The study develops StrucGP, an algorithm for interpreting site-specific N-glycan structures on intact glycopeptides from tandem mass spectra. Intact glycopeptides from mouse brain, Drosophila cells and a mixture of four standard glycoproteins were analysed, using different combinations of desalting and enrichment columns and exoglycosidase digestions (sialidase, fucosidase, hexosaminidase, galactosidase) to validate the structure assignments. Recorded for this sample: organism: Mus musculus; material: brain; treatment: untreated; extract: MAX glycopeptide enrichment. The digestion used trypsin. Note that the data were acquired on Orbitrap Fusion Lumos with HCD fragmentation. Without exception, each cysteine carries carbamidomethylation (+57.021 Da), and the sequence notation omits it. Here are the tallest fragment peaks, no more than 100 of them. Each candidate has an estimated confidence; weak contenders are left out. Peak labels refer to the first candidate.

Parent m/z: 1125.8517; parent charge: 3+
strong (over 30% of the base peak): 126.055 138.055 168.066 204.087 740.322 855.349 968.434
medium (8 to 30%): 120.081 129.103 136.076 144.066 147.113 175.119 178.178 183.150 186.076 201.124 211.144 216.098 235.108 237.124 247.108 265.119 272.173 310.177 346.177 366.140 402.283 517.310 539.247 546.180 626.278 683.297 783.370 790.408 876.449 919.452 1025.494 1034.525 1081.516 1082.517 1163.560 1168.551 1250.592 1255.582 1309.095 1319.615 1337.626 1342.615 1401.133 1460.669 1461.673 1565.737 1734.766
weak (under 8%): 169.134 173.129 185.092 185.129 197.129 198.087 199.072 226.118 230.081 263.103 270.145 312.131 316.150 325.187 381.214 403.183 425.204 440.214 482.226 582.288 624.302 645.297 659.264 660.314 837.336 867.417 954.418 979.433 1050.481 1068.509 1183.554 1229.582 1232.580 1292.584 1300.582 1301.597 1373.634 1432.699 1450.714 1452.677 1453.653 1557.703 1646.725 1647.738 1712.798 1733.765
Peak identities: 175.119 = y1 +R; 402.283 = y3 +KV; 517.310 = y4 +D; 790.408 = y7 +GTD; 919.452 = y8 +E; 1082.517 = y9 +Y; 1229.582 = y10 +F; 1373.634 = y12 +GS; 1460.669 = y13 +S; 1646.725 = y15 +GE; 1733.765 = y16 +S; 1401.133 = y26(2+); 265.119 = b2 +YT; 1300.582 = y24-NH3(2+); 247.108 = b2-H2O; 346.177 = b3-H2O; 237.124 = a2; 120.081 = imm F; 136.076 = imm Y; 1461.673 = y13 iso1; 1647.738 = y15 iso1; 1734.766 = y16 iso1
Possible sequences:
1. YTVPLPSPVQDSEN[Deamidated]LSGESGSFYEGTDDKVR at M+1, probability 70%
2. YTVPLPSPVQ[Deamidated]DSENLSGESGSFYEGTDDKVR at M+1, probability 15%
3. something unlisted, probability 15%
Taxon: Mus musculus | Observed mass: 3374.533 Da (M+1 peak)